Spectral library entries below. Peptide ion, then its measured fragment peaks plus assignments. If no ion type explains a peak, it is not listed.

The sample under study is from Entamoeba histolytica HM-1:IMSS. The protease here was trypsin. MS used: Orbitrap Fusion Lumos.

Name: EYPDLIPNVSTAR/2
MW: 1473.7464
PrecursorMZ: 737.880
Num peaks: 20
173.092 3 int(TA)
175.119 6 y1
185.092 3 int(PD-CO)
212.103 3 int(PN)
213.087 31 int(PD)
265.118 16 a2
293.113 3 b2
326.171 41 int(PDL)
434.236 3 y4
439.256 5 int(PDLI)
487.182 7 b4-H2O
591.826 2 y11²⁺
618.276 2 b5
647.346 2 y6
727.373 3 y7-NH3
744.399 100 y7
857.483 12 y8
970.568 6 y9
1085.593 7 y10
1182.647 14 y11
Reliability: 0.99

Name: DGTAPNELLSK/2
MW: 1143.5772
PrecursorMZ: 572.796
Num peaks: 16
129.102 49 y1-H2O
130.086 14 y1-NH3
147.113 37 y1
234.145 13 y2
246.109 10 a3
256.093 53 b3-H2O
274.103 29 b3
327.130 19 b4-H2O
341.146 17 int(PNE)
400.729 37 y7²⁺
454.229 23 int(PNEL)
460.313 18 y4
567.315 10 int(PNELL)
703.398 11 y6
800.450 100 y7
871.488 21 y8
Reliability: 0.99

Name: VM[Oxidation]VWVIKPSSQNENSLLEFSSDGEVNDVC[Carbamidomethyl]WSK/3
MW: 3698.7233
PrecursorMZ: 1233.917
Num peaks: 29
286.155 18 int(VW)
346.180 68 b3
385.223 13 int(VWV)
420.225 33 y3
433.191 12 int(M[Oxidation]VW)
498.309 11 int(VWVI)
504.266 20 a4
532.258 55 b4
580.255 100 y4
603.334 13 a5
631.328 58 b5
679.324 36 y5
744.411 54 b6
794.350 23 y6
849.420 18 b15-H2O²⁺
849.916 22 b15-NH3²⁺
858.419 22 b15²⁺
908.392 59 y7
1007.466 33 y8
1136.503 14 y9
1193.521 52 y10
1308.550 24 y11
1385.725 10 b12
1395.583 51 y12
1482.616 60 y13
1514.771 13 b13
1629.679 50 y14
1758.727 43 y15
1871.816 30 y16
Reliability: 0.99

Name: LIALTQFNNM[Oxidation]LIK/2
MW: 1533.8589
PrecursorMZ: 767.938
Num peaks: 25
157.134 24 int(IA-CO)
185.129 24 int(IA)
187.144 8 int(LT-CO)
199.181 100 a2
212.103 8 int(TQ-H2O)
215.139 11 int(LT)
227.176 89 b2
230.113 11 int(TQ)
260.197 7 y2
268.166 7 int(ALT-H2O)
286.176 8 int(ALT)
298.213 71 b3
684.404 8 y6-CH4SO
748.403 18 y6
831.473 17 y7-CH4SO
895.472 30 y7
959.532 13 y8-CH4SO
1006.507 11 y8-NH3
1023.530 20 y8
1060.579 32 y9-CH4SO
1124.576 40 y9
1173.665 9 y10-CH4SO
1237.665 11 y10
1244.703 22 y11-CH4SO
1308.696 24 y11
Reliability: 0.99